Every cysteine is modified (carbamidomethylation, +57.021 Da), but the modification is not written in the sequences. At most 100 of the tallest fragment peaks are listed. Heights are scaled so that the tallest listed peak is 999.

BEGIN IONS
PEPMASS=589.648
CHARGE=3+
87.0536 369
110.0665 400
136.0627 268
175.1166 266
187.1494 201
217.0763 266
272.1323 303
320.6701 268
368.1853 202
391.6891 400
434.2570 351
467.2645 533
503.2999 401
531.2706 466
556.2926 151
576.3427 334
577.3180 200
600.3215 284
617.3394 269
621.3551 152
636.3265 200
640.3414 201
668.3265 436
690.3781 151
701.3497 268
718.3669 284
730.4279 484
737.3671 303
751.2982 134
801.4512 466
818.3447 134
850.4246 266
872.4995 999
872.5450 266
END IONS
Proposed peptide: M(ox)RINHNIAALNTLNR
Reliability: almost certain, 99%
Mods: oxidation on M1
Share of listed intensity explained: 45%
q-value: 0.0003
Taxon: Bacillus subtilis
Measured neutral mass: 1765.922 Da
Fragment ions: y1 (175.1166); y4 (503.2999); y5 (617.3394); y6 (730.4279); y7 (801.4512); y8 (872.4995); b4 (531.2706); b5 (668.3265); b6 2+ (391.6891); y2-NH3 (272.1323); y5-NH3 (600.3215)

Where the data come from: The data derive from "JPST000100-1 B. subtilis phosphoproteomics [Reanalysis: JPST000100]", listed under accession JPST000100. The origin of the sample is Bacillus subtilis. Recorded for this sample: extract: phosphopeptide enrichment. Protease used: trypsin. Mass spectrometer used: TripleTOF 5600.